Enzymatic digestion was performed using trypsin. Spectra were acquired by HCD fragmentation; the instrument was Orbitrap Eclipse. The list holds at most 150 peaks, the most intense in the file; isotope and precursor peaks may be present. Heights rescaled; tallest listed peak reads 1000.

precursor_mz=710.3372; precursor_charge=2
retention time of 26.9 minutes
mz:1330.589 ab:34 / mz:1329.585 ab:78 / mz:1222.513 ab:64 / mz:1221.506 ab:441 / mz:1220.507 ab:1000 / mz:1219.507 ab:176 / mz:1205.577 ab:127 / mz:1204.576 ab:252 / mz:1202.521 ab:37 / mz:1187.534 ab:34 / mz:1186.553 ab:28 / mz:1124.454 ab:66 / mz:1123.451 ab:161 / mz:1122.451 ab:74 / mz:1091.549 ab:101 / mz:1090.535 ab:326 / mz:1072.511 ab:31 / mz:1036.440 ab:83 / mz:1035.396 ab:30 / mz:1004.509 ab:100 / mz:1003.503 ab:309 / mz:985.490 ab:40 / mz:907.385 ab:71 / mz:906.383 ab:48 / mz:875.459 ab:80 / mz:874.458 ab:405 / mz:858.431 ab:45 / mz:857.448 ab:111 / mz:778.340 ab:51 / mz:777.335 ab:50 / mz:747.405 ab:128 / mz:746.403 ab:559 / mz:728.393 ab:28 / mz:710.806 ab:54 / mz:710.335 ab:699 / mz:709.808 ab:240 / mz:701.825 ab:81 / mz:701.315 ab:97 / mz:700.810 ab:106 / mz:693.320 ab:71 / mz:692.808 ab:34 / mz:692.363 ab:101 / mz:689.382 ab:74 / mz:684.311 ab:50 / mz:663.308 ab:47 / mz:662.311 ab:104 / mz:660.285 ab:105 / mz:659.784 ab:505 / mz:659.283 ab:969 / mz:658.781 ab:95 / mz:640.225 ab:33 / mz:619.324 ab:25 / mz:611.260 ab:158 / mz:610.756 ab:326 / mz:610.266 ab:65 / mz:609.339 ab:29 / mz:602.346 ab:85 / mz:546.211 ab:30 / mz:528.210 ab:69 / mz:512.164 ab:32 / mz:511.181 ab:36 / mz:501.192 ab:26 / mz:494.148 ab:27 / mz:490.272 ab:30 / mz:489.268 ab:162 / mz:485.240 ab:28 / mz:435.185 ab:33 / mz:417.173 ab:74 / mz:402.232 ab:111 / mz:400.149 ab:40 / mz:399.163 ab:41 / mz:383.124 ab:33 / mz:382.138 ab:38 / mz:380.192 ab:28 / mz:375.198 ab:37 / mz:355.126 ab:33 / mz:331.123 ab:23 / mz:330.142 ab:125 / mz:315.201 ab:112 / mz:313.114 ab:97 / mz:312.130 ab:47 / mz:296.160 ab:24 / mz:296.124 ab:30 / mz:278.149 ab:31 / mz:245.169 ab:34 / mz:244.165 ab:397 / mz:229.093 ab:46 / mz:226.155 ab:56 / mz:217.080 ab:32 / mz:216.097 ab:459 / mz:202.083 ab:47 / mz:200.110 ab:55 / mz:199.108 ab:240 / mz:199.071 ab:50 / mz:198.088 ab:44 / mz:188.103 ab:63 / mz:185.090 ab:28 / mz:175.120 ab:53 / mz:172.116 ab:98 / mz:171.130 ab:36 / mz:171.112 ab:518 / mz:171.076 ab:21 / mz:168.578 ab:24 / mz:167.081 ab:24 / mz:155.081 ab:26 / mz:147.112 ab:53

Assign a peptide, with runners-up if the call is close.
- TNNSEQGSLSSAPK (prob. 99%)

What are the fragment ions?
p++ (710.335) | y8 (746.403) | b2 (216.097) | y9 (874.458) | y2 (244.165) | y11 (1090.535) | y10 (1003.503) | y12 (1204.576) | y5 (489.268) | y8 isotope (747.405) | y12 isotope (1205.577) | b3 (330.142) | y3 (315.201) | y4 (402.232) | y9-NH3 (857.448) | y10 isotope (1004.509) | b3-NH3 (313.114) | y6 (602.346) | p-NH3++ (701.825) | y9 isotope (875.459) | b4 (417.173) | y7 (689.382) | b5-H2O (528.210) | a2 (188.103) | y2-H2O (226.155) | y1 (147.112) | b2-NH3 (199.071) | b3-H2O (312.130) | int. NS (202.083) | int. NN (229.093) | b2-H2O (198.088) | b4-H2O (399.163) | y10-H2O (985.490) | b4-NH3 (400.149) | y2 isotope (245.169) | y12-NH3 (1187.534) | int. SE (217.080) | y11-H2O (1072.511) | y5 isotope (490.272) | b5 (546.211) | y8-H2O (728.393) | y12-H2O (1186.553) | int. NSE (331.123)

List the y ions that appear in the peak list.
y1, y2, y3, y4, y5, y6, y7, y8, y9, y10, y11 and y12.

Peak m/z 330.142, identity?
The signal at m/z 330.142 corresponds to b3, namely the first 3 residues (TNN), charge 1+.

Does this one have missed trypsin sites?
None.